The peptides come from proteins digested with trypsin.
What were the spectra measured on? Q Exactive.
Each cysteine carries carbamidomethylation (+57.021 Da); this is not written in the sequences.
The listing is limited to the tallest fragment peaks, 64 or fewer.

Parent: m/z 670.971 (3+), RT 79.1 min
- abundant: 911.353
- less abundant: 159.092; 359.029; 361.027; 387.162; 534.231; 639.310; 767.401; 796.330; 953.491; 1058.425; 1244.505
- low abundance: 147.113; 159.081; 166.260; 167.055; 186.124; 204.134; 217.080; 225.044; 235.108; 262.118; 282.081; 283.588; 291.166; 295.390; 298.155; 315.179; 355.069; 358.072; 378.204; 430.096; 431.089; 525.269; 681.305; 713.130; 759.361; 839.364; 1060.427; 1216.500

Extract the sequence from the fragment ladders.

From precursor m/z 670.971 and charge 3+, the neutral mass comes to 2009.891 Da.

The y series goes from the C-terminus, and its starting value is water plus a proton (19.018):
y1 147.113: +128.095 = K
y2 204.134: +57.021 = G
y3 291.166: +87.032 = S
y4 378.204: +87.038 = S
y5 525.269: +147.065 = F
y6 639.310: +114.041 = N
y7 767.401: +128.091 = K
y8 953.491: +186.090 = W
Delta mass, final y ion to intact peptide (MH+): 1057.41 = unidentified residues

b series, read from the N-terminus, beginning at a proton (1.007):
b ion 387.162: +386.155 = unidentified residues
b ion 534.231: +147.069 = F
b ion 681.305: +147.074 = F
b ion 796.330: +115.025 = D
b ion 911.353: +115.023 = D
b ion 1058.425: +147.072 = F
b ion 1244.505: +186.080 = W

Together the steps give [gap 386.155]FFDDFWKNFSSGK, with each open stretch written as its mass.

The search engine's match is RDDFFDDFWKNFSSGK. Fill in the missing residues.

- RDD: calculated 386.155, observed 386.155
The peptide's calculated mass is 2009.891 Da.

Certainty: 0.99
Labelled peaks: y1 (147.113), Imm-W (159.092), y2-H2O (186.124), y2 (204.134), internal FS (235.108), internal NF (262.118), y3 (291.166), internal WK (315.179), y4 (378.204), b3 (387.162), y5 (525.269), b4 (534.231), y6 (639.310), b5 (681.305), y7 (767.401), b6 (796.330), b7 (911.353), y8 (953.491), b8 (1058.425), a9 (1216.500), b9 (1244.505)